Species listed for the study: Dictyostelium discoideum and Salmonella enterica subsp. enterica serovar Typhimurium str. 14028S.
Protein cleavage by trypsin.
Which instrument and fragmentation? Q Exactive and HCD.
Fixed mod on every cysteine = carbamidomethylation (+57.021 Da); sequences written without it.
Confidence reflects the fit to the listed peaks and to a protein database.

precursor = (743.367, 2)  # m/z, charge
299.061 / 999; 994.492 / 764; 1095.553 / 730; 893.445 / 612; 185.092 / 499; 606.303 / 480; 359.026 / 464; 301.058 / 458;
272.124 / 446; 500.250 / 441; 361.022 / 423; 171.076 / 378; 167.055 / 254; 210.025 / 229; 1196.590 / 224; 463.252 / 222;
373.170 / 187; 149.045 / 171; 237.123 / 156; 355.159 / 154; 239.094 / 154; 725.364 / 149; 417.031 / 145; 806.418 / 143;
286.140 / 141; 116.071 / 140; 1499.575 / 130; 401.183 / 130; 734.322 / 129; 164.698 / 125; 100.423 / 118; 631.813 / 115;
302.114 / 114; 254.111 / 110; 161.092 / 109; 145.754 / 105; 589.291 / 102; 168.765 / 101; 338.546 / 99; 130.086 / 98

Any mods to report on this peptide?
Yes, the following: methylation on E10.

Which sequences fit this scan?
1) STTTTTSSIE(me)TSQK 90%

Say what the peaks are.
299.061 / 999 unknown; 994.492 / 764 y9; 1095.553 / 730 y10; 893.445 / 612 y8; 185.092 / 499 unknown; 606.303 / 480 y5; 359.026 / 464 unknown; 301.058 / 458 unknown;
272.124 / 446 b3-H2O; 500.250 / 441 unknown; 361.022 / 423 unknown; 171.076 / 378 b2-H2O; 167.055 / 254 unknown; 210.025 / 229 unknown; 1196.590 / 224 y11; 463.252 / 222 y4;
373.170 / 187 b4-H2O; 149.045 / 171 unknown; 237.123 / 156 unknown; 355.159 / 154 unknown; 239.094 / 154 unknown; 725.364 / 149 unknown; 417.031 / 145 unknown; 806.418 / 143 y7;
286.140 / 141 unknown; 116.071 / 140 unknown; 1499.575 / 130 unknown; 401.183 / 130 unknown; 734.322 / 129 unknown; 164.698 / 125 unknown; 100.423 / 118 unknown; 631.813 / 115 unknown;
302.114 / 114 unknown; 254.111 / 110 unknown; 161.092 / 109 a2; 145.754 / 105 unknown; 589.291 / 102 unknown; 168.765 / 101 unknown; 338.546 / 99 unknown; 130.086 / 98 y1-NH3

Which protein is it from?
Uncharacterized protein (DDB_G0290371, Q54G71, Dictyostelium discoideum), residues 212 to 225.